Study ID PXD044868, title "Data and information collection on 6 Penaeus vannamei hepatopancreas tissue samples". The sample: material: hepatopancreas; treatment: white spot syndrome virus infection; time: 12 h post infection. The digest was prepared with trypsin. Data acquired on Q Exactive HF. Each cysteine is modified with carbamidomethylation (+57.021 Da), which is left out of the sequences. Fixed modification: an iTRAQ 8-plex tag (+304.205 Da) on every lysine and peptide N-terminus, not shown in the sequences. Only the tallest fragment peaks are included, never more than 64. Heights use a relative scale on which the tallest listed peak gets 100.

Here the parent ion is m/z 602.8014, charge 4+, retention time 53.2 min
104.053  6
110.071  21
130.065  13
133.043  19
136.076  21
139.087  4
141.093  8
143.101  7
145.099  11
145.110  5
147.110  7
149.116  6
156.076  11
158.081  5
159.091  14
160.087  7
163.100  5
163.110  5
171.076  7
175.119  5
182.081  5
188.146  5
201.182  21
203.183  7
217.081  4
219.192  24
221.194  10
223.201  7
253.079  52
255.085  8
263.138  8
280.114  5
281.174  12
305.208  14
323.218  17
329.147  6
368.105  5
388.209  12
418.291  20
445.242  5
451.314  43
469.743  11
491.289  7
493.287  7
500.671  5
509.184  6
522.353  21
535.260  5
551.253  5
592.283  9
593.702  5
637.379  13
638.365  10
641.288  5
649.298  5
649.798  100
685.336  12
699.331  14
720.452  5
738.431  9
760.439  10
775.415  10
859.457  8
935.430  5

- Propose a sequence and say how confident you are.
  WFHYMNDVLCTDAK
Posterior probability: 0.99

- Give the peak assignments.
  y1 (451.314); y2 (522.353); y3 (637.379); y4 (738.431); b1 (491.289); b3 (775.415); b3²⁺ (388.209); b4²⁺ (469.743); b5²⁺ (535.260); b6²⁺ (592.283); b7²⁺ (649.798); b8²⁺ (699.331); b7-NH3²⁺ (641.288); internal TD (217.081); immonium M (104.053); immonium H (110.071); immonium C(cam) (133.043); immonium Y (136.076); immonium W (159.091)

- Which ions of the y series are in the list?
  y1, y2, y3 and y4.

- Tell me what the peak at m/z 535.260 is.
  The peak at m/z 535.260 is the ion b5²⁺, which here means the first 5 residues (WFHYM), charge 2+.